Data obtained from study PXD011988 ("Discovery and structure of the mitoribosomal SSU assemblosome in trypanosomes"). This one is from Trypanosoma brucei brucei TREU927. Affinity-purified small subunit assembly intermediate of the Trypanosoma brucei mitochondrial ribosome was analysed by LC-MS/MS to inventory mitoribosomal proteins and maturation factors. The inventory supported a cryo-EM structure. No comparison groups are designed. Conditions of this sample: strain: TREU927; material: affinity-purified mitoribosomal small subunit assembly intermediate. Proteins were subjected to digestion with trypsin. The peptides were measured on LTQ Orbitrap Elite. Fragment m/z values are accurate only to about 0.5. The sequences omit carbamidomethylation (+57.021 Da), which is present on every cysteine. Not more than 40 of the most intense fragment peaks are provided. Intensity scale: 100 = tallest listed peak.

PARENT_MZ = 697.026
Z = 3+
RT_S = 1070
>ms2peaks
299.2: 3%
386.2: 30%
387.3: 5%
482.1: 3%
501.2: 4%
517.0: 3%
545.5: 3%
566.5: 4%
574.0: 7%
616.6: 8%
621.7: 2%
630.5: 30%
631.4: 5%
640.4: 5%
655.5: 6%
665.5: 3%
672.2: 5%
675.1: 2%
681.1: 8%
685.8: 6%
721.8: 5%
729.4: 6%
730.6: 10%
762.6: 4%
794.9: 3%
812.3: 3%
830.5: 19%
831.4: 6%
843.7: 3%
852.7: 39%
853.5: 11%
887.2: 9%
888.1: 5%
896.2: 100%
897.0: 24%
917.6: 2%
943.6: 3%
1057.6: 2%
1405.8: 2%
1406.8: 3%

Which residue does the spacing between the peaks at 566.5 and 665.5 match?
Measured gap 99.0 versus residue mass 99.1: a match to valine (V).

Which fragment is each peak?
896.2 -> y16++ | 852.7 -> b16++ | 630.5 -> b12++ or y5 | 386.2 -> y3 | 830.5 -> y7 | 730.6 -> b14++ | 887.2 -> y16-H2O++ | 681.1 -> b13++ | 574.0 -> b11++ | 831.4 -> y7 isotope | 729.4 -> y6 | 655.5 -> y11++ | 387.3 -> y3 isotope | 566.5 -> b6 | 501.2 -> y4 | 794.9 -> b15++ | 517.0 -> b10++ | 665.5 -> b7 | 943.6 -> y8 | 299.2 -> b3 | 1057.6 -> y9 | 917.6 -> b9

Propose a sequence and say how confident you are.
LGKPAVVDHDNITVEDPNR (99%)

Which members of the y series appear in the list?
y3, y4, y6, y7, y8, y9, y11 and y16.

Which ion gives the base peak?
m/z 896.2 is due to y16++, that is, the last 16 residues (PAVVDHDNITVEDPNR), charge 2+.

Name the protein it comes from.
Uncharacterized protein (Tb09.160.4750, Q38ET1), residues 132 to 150.

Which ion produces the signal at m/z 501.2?
Identity of m/z 501.2: y4 - the last 4 residues (DPNR), charge 1+.